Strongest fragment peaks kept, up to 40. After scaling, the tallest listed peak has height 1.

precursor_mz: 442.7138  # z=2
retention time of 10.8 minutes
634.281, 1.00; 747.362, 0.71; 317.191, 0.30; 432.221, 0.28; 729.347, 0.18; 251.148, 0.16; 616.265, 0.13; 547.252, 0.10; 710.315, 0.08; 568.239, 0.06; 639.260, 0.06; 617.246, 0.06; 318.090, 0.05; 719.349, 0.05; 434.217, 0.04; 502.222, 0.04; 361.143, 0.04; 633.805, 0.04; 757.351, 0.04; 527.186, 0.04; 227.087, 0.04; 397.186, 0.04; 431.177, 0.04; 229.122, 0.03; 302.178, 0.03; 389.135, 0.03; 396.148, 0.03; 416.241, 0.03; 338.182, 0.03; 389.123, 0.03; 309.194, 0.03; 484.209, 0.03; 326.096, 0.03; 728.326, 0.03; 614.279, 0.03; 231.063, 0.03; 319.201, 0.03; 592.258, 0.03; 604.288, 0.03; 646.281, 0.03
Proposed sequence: HLSDDAAR (99%)
Modifications: none; Elemental formula: C35H57N13O14; Calculated monoisotopic mass: 883.4148 Da; Precursor mass error: -2.0 ppm; Bonds covered: 6 of 7; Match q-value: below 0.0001; Protein's organism: Caulobacter vibrioides; Precursor neutral mass: 883.413 Da; Residues whose order the peaks leave open: none
Matched peaks: y3 at 317.191; y4 at 432.221; y5 at 547.252; y6 at 634.281; y7 at 747.362; b2 at 251.148; b3 at 338.182; b5 at 568.239; b7 at 710.315; y6-H2O at 616.265; y6-NH3 at 617.246; y7-H2O at 729.347; internal DD at 231.063; internal LSDD at 431.177

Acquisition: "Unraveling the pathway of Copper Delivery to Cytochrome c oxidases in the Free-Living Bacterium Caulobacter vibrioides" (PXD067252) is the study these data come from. organism=Caulobacter vibrioides NA1000. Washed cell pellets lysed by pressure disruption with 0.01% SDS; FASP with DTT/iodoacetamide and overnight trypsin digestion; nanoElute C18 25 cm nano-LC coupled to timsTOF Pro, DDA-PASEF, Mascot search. Sample details: strain: NA1000; material: whole cells. Peptides were generated by digestion with trypsin. Data acquired on timsTOF Pro.